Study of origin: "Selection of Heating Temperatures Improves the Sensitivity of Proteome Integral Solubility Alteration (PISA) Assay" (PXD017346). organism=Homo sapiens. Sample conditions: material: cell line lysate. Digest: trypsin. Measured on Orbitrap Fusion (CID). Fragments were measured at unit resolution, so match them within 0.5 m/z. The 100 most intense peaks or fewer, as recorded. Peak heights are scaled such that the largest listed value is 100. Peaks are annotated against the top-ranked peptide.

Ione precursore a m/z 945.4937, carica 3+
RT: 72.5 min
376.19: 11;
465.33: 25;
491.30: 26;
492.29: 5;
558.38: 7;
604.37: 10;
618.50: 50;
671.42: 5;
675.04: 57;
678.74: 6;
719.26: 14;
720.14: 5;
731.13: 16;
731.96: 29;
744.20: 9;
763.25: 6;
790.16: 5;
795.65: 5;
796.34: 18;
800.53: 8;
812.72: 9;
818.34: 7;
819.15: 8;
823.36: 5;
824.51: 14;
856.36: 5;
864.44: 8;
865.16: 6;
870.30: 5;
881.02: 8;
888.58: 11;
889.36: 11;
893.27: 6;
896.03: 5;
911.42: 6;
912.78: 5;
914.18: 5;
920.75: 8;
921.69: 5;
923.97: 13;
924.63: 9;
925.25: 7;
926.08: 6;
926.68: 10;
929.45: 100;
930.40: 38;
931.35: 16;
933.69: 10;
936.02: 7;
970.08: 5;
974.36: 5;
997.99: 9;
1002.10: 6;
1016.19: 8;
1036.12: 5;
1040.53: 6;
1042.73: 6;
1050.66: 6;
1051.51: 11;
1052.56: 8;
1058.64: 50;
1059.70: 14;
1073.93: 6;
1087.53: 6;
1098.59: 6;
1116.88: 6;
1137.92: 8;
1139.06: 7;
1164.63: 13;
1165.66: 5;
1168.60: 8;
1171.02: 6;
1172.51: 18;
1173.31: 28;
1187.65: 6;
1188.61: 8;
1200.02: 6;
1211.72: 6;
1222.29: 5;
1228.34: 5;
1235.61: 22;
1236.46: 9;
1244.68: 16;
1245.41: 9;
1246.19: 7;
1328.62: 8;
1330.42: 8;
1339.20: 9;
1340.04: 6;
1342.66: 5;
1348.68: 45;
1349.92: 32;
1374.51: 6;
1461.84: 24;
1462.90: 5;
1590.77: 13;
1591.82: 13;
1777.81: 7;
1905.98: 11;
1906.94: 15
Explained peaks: 376.19 = y_1, 491.30 = y_2, 604.37 = y_3, 719.26 = y_4, 929.45 = y_6, 465.33 = y_6++, 1187.65 = y_8, 1244.68 = y_9, 744.20 = y_11++, 800.53 = y_12++, 864.44 = b_5, 1050.66 = b_6, 1164.63 = b_7, 1235.61 = b_8, 618.50 = b_8++, 1348.68 = b_9, 675.04 = b_9++, 1461.84 = b_10, 1590.77 = b_11, 796.34 = b_11++, 824.51 = b_12++, 889.36 = b_13++, 1905.98 = b_14, 1002.10 = b_15++, 1172.51 = b_18++, 1040.53 = y_7-H2O, 1058.64 = y_7 or b_16++, 492.29 = y_2 isotope, 720.14 = y_4 isotope, 930.40 = y_6 isotope, 1165.66 = b_7 isotope, 1236.46 = b_8 isotope, 1462.90 = b_10 isotope, 1591.82 = b_11 isotope, 1906.94 = b_14 isotope
Sequences that fit:
* (+229.16)-VGEYWWNAILEGEEPIDIDK(+229.16)	99%
Monoisotopic mass: 2833.4580 Da | Error: +0.4 ppm | Intensity explained: 56% | Measured neutral mass: 2833.459 Da | Order taken from the database: V1-W5